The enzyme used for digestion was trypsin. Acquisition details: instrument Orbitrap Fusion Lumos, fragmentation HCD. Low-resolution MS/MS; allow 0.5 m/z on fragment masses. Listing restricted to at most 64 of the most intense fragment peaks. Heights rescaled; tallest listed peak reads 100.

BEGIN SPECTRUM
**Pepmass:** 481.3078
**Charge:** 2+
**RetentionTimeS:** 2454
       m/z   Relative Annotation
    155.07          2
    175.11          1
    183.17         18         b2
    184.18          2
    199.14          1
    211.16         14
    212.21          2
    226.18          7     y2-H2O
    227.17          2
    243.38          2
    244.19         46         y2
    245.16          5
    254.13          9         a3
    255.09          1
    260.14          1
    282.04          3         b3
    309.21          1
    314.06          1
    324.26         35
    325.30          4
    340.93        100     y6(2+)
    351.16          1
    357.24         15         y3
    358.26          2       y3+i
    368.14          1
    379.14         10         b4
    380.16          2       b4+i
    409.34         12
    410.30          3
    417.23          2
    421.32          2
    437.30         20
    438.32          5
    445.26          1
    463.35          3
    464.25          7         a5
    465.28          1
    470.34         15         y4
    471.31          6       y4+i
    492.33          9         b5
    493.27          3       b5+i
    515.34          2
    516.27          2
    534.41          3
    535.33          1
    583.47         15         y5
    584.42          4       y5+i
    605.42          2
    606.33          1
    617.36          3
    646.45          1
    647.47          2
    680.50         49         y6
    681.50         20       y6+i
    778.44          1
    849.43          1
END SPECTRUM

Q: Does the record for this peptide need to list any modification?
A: Yes. The peptide carries the following: cyclisation to pyroglutamate on the N-terminus.

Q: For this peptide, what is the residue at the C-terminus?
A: That is lysine (K).

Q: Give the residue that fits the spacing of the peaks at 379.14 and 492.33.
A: Spacing 113.19 -> leucine or isoleucine (L/I), residue mass 113.08.

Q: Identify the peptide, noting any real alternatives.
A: [-17.0265]-QAVPLLIPK (0.99)

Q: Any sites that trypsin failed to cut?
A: There are none.

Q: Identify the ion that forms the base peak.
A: It is y6(2+) at m/z 340.93: the last 6 residues (PLLIPK), charge 2+.